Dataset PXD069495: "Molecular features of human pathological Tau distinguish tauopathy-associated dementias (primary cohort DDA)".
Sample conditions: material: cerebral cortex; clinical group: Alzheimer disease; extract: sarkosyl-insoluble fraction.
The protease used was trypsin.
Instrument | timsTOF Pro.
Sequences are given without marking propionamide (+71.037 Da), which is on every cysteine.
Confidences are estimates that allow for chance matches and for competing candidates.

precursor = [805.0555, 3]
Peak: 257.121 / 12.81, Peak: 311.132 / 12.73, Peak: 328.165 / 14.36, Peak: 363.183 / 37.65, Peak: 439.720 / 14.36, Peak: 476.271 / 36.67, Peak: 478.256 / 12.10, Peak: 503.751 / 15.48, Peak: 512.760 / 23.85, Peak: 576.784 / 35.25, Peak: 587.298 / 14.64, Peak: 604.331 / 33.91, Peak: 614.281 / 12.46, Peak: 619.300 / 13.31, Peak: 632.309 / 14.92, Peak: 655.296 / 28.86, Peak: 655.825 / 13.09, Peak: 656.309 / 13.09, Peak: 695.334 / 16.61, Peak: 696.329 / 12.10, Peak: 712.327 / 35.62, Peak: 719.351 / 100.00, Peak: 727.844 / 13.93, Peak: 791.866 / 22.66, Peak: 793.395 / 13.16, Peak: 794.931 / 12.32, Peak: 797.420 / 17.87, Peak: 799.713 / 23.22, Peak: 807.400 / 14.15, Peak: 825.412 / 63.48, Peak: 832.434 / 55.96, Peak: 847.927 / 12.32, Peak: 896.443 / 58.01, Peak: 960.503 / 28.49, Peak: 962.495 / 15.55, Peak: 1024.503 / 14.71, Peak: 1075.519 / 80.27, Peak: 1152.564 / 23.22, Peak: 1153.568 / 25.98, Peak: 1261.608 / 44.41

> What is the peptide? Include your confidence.
TEHSTVGLAQQWDQLDQLGMR
Confidence: 0.99

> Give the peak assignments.
363.183 -> y3, 476.271 -> y4, 604.331 -> y5, 719.351 -> y6, 832.434 -> y7, 960.503 -> y8, 1075.519 -> y9, 1261.608 -> y10, 695.334 -> y11^2, 655.296 -> b6, 712.327 -> b7, 825.412 -> b8, 896.443 -> b9, 1024.503 -> b10, 512.760 -> b10^2, 1152.564 -> b11, 576.784 -> b11^2, 847.927 -> b15^2, 587.298 -> y5-NH3, 807.400 -> b8-H2O, 439.720 -> b9-H2O^2, 503.751 -> b10-H2O^2, 797.420 -> a8, 328.165 -> internal AQQ, 1153.568 -> b11 13C

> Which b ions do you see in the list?
b6, b7, b8, b9, b10, b11 and b15.

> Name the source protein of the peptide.
Spectrin alpha chain, non-erythrocytic 1 (SPTAN1, Q13813), residues 2283 to 2303.

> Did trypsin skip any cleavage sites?
No.